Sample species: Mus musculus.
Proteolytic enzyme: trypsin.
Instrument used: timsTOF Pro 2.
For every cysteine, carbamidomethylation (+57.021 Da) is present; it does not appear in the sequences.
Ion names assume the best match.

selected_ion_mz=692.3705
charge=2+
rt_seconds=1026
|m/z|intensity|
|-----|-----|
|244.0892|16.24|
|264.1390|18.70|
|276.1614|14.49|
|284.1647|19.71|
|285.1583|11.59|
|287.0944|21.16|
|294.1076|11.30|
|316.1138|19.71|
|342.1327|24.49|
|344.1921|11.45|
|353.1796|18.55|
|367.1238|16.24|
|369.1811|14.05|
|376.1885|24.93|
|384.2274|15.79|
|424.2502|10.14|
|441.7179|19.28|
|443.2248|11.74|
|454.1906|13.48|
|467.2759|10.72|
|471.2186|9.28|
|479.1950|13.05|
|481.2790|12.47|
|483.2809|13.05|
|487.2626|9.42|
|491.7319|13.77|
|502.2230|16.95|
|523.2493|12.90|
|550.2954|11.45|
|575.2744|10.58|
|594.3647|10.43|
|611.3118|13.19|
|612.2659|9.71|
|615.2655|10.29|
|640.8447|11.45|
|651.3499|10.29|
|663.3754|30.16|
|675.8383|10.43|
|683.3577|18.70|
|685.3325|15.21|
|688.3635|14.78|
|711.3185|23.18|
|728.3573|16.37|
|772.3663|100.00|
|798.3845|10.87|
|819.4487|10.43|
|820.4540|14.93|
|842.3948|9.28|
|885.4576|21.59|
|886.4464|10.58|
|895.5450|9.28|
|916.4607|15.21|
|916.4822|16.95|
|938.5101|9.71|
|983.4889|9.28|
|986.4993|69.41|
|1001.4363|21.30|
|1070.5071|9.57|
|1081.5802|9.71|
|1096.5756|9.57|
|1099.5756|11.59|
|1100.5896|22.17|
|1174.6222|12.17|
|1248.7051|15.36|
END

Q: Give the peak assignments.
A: 285.1583 [b3], 376.1885 [y3], 443.2248 [y8^2], 481.2790 [b5-H2O], 550.2954 [y10^2], 594.3647 [b6-H2O], 683.3577 [precursor-H2O^2], 685.3325 [y6], 772.3663 [y7], 819.4487 [b8-NH3], 885.4576 [y8], 986.4993 [y9], 1081.5802 [y10-H2O], 1099.5756 [y10]

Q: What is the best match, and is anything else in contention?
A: NGILTISHATSNR (0.99)